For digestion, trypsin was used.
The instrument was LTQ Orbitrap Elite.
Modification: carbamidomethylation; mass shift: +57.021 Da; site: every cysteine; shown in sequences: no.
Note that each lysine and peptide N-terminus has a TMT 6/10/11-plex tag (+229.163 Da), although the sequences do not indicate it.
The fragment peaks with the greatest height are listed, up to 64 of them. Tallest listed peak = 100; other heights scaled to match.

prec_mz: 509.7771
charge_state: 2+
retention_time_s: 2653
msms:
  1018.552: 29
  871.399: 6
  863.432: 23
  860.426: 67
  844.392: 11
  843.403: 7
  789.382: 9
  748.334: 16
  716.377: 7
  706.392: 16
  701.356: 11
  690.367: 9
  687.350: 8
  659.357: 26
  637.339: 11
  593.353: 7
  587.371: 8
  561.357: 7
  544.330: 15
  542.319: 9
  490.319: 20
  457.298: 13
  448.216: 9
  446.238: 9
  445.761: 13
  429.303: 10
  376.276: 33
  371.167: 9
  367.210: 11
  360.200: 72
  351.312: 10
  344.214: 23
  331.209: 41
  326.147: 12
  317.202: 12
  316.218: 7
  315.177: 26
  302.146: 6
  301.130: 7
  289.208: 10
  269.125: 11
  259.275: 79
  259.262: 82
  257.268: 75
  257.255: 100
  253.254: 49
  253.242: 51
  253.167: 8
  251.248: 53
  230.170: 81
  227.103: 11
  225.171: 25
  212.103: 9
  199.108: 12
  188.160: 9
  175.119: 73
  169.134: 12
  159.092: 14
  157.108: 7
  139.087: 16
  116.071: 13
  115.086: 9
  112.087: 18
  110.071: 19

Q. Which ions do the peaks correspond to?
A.
y1 +R	175.119
y3 +GQ	360.200
b1 +N	344.214
b2 +L	457.298
b3 +S	544.330
b4 +D	659.357
b5 +G	716.377
y1-H2O	157.108
a1	316.218
a2	429.303
prec	1018.552
imm R-NH3	112.087
cleaved tag	230.170

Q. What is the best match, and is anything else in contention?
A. NLSDGQR (95%)

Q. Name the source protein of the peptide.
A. ATP-binding cassette, subfamily F, member 2 (MGAL_10B055816, A0A8B6CXA0), residues 456 to 462.

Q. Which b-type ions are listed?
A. b1, b2, b3, b4 and b5.

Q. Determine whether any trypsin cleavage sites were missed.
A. No missed cleavages.

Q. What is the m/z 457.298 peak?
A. At m/z 457.298 the ion is b2, which denotes the first 2 residues (NL), charge 1+.